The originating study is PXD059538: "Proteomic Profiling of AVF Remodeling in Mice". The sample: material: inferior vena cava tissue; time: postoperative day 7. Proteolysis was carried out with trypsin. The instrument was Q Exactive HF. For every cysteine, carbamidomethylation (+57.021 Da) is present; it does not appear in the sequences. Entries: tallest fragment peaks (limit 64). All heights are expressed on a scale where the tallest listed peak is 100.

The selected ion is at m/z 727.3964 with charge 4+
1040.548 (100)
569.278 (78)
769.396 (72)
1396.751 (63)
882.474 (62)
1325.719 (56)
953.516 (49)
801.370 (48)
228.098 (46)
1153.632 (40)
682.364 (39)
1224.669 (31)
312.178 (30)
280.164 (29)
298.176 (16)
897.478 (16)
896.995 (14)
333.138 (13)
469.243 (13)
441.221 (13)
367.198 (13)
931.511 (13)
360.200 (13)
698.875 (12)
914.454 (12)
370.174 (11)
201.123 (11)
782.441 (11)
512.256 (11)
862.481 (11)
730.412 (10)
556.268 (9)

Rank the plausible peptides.
* SSASPTGNVLLSPLSVATALSALSLGAEHR | very high, 99%

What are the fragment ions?
y10 1040.548
y5 569.278
y7 769.396
y14 1396.751
y8 882.474
y13 1325.719
y9 953.516
b9 801.370
b3-H2O 228.098
y11 1153.632
y6 682.364
y12 1224.669
y2 312.178
int. LSP-H2O 280.164
int. LSP 298.176
y18++ 896.995
b4 333.138
int. PTGNV 469.243
y3 441.221
y19-H2O++ 931.511
y14++ 698.875
b10 914.454
int. PTGN 370.174
int. LS 201.123
y4 512.256

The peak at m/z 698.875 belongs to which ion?
At m/z 698.875 the ion is y14++, which denotes the last 14 residues (ATALSALSLGAEHR), charge 2+.

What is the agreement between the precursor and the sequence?
The calculated m/z equals 727.3950; accordingly, the error equals +1.9 ppm.

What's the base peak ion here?
The m/z 1040.548 peak is y10, meaning the last 10 residues (SALSLGAEHR), charge 1+.

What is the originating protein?
Pigment epithelium-derived factor (Serpinf1, P97298), residues 69 to 98.